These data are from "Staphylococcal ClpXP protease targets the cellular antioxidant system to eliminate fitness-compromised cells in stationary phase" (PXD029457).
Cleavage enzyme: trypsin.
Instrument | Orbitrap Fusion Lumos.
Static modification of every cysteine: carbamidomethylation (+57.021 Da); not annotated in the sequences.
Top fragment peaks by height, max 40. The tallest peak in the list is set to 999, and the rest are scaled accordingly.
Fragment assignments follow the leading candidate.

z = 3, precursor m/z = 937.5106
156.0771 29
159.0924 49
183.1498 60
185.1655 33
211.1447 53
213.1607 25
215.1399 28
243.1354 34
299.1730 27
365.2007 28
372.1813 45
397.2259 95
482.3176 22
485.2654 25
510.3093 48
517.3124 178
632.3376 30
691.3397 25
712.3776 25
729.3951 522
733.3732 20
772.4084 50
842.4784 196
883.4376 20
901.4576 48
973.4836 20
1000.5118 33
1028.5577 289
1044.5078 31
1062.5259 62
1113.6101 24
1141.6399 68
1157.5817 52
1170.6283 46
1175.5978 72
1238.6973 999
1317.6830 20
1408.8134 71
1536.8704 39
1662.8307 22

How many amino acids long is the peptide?
A total of 26 residues.

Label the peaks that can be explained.
y5 517.31
y7 +PN(deam) 729.40
y7(2+) 365.20
y8 +L 842.48
y9 +W 1028.56
y10 +L 1141.64
y11 +P 1238.70
y13 +GL 1408.81
y15 +GA 1536.87
b2 +EL 243.14
b3 +E 372.18
b4 +L 485.27
b5 +F 632.34
b6 +T 733.37
b9 +NSQ 1062.53
b10 +L 1175.60
y7-NH3 712.38
b9-H2O 1044.51
b10-H2O 1157.58
a2 215.14
int LP-CO 183.15
int LV-CO 185.17
int LP 211.14
int LV 213.16
int GAGL 299.17
int PLW 397.23
int LPLW 510.31
Imm-W 159.09

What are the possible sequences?
ELELFTNSQLVGAGLPLWLPN(deam)GATIR (confidence 0.98)

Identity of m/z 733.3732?
m/z 733.3732 = b6; the first 6 residues (ELELFT), charge 1+.